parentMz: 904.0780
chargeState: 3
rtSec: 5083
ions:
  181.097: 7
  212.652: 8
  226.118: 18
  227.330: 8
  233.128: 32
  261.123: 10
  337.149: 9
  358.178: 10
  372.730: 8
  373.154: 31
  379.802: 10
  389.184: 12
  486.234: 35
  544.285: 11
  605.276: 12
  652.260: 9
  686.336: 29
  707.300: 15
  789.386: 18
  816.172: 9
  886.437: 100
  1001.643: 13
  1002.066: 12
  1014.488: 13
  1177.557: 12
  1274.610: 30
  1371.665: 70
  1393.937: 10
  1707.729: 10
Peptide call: ASAGYEQPQM[Oxidation]PYPPYQPSGTGGASPR
Assignment confidence: probable, 90%
Also possible: none in contention
PTMs: oxidation on M10; Theoretical neutral mass: 2709.2129 Da; Error: -0.3 ppm; Matched intensity: 78%; Bonds covered: 8 of 25; Protein match: Uncharacterized protein (CT1940, Q8KB51); Protein positions: 197-222; Protein's organism: Chlorobaculum tepidum; Precursor neutral mass: 2709.212 Da; Residues whose order the peaks leave open: A1-Q7, P8-Y12, S18-T20, G21-R26
Interpreted peaks:
226.12 int(QP)
233.13 int(PY-CO)
261.12 int(PY)
358.18 int(PYP)
373.15 int(PQM[Oxidation])
389.18 int(PYQ)
486.23 int(PPYQ)
544.29 y6
686.34 y14 2+
707.30 b7
789.39 y9
886.44 y10
1014.49 y11
1177.56 y12
1274.61 y13
1371.67 y14

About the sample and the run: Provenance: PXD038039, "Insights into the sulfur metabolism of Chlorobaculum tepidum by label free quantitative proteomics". organism=Chlorobaculum tepidum TLS. Sample details: material: whole cell lysate; time: 20 hours post incubation. Enzymatic digestion was performed using trypsin. Fragmentation type: HCD.